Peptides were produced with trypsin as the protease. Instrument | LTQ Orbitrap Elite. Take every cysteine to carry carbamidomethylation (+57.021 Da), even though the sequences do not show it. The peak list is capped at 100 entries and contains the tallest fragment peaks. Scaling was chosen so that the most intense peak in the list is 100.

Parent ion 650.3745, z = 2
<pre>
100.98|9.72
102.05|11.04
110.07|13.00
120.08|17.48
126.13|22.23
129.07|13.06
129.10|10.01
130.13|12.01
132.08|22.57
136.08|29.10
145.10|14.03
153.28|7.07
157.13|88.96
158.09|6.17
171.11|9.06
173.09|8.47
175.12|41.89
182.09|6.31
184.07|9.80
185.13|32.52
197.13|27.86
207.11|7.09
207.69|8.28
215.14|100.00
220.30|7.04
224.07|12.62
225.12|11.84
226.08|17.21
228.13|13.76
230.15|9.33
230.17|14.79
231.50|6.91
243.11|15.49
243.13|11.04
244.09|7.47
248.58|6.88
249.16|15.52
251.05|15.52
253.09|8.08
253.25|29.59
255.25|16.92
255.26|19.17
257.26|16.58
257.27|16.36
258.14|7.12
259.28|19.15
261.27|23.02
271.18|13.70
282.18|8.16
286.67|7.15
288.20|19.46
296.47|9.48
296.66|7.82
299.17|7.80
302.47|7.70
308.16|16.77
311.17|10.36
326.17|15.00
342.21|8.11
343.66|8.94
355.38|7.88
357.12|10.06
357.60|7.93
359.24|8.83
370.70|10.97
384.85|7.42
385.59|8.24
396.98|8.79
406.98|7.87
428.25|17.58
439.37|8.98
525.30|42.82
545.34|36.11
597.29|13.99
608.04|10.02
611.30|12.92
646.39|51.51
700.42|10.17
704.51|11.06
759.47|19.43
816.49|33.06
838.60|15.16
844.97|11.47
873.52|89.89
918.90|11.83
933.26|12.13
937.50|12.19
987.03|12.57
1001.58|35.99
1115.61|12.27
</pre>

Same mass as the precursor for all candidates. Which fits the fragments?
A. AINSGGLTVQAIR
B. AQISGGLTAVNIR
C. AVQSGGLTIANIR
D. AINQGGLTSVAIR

D: AINQGGLTSVAIR. b and y ion matches: 7 for A, 2 for B, 5 for C and 12 for D.

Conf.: 99%
Annotation: 175.12 [y1] | 288.20 [y2] | 359.24 [y3] | 545.34 [y5] | 646.39 [y6] | 759.47 [y7] | 816.49 [y8] | 873.52 [y9] | 1001.58 [y10] | 1115.61 [y11] | 185.13 [b2] | 299.17 [b3] | 158.09 [y1-NH3] | 342.21 [y3-NH3] | 157.13 [a2] | 271.18 [a3] | 228.13 [int(GGL)] | 243.11 [int(QGG)] | 258.14 [int(SVA)]